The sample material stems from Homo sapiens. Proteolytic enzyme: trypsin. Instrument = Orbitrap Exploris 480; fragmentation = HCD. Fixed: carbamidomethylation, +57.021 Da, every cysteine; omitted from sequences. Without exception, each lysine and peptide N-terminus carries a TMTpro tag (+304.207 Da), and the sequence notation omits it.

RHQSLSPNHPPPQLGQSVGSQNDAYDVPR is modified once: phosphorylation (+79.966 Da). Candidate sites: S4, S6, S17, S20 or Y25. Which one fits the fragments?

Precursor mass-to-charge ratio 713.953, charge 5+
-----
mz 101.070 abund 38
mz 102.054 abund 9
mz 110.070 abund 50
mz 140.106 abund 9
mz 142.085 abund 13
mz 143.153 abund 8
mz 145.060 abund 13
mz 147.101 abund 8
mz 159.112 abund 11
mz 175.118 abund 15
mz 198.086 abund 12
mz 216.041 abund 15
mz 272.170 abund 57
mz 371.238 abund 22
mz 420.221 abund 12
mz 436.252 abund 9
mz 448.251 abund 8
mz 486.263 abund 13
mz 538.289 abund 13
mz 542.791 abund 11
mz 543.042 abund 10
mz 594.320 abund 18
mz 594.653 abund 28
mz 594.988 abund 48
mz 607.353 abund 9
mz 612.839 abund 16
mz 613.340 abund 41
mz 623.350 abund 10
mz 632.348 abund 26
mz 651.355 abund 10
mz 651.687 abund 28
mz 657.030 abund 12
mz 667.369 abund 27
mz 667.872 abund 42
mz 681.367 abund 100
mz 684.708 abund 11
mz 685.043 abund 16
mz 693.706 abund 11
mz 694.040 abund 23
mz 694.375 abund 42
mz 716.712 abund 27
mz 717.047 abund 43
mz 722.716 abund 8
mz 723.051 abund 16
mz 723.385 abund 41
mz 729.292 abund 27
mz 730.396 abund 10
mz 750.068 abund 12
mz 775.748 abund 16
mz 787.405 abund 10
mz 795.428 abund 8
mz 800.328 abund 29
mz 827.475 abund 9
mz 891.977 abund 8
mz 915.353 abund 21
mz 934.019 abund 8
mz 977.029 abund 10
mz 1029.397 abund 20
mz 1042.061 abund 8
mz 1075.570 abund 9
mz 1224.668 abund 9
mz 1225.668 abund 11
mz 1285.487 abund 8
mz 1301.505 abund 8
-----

It is on Y25, making the peptide RHQSLSPNHPPPQLGQSVGSQNDAY(ph)DVPR. y5 at 729.292, y6 at 800.328 and y7 at 915.353 can be explained by Y25 but not by S20. Localization to Y25 is in line with y5 at 729.292, y6 at 800.328 and y7 at 915.353; localization to S17 is not. For b9^2+ at 681.367, y5 at 729.292 and y6 at 800.328, Y25 gives a match and placement on S6 gives none.

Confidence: near certain
Peaks accounted for: 681.37 b9^2+; 272.17 y2; 110.07 Imm-H; 594.99 b13^3+ 2nd isotope; 694.38 b16^3+ 2nd isotope; 723.39 b17^3+ 2nd isotope; 101.07 Imm-Q; 800.33 y6; 594.65 b13^3+ isotope; 729.29 y5; 694.04 b16^3+ isotope; 371.24 y3; 915.35 y7; 1029.40 y8; 594.32 b13^3+; 723.05 b17^3+ isotope; 612.84 b8^2+; 175.12 y1; 216.04 Imm-Y(ph); 486.26 y4; 420.22 internal-PPPQ; 693.71 b16^3+; 1225.67 b8 isotope; 1224.67 b8; 436.25 internal-PPQL; 722.72 b17^3+; 1301.51 y11